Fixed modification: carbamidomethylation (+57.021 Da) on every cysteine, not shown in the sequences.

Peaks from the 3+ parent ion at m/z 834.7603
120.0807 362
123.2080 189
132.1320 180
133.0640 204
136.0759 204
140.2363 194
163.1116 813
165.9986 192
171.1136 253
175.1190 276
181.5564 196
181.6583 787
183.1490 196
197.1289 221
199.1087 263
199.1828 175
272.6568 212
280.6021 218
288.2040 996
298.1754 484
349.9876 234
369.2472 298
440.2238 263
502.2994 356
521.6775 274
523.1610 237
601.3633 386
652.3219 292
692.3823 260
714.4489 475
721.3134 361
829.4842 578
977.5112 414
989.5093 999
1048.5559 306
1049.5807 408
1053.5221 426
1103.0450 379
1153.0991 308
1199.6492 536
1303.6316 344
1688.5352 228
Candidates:
  TPVVSAVGHEPDNPLCDLVVDLR (99%)
Modified residues: only the fixed ones; Chemical formula: C108H176N30O36S; Monoisotopic mass: 2501.2584 Da; Explained intensity: 51%; Bonds covered: 12 of 22; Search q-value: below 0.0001; Protein match: Exodeoxyribonuclease 7 large subunit (xseA, P9WF31); Residues: 232-254; Order not fixed by the main ion series: T1-P2, S5-E10, P11-N13, P14-L15, V20-D21
Peak annotations: 989.5093: y8, 288.2040: y2, 829.4842: y7, 1199.6492: y10, 298.1754: b3, 714.4489: y6, 1053.5221: y19^2+, 977.5112: b10, 601.3633: y5, 1103.0450: y20^2+, 502.2994: y4, 1303.6316: b13, 652.3219: b13^2+, 175.1190: y1, 199.1087: b2, 171.1136: a2, 197.1289: internal-PV

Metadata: Sample origin: Mycobacterium tuberculosis H37Rv. Digestion of the proteins employed trypsin. The instrument used was Orbitrap Eclipse.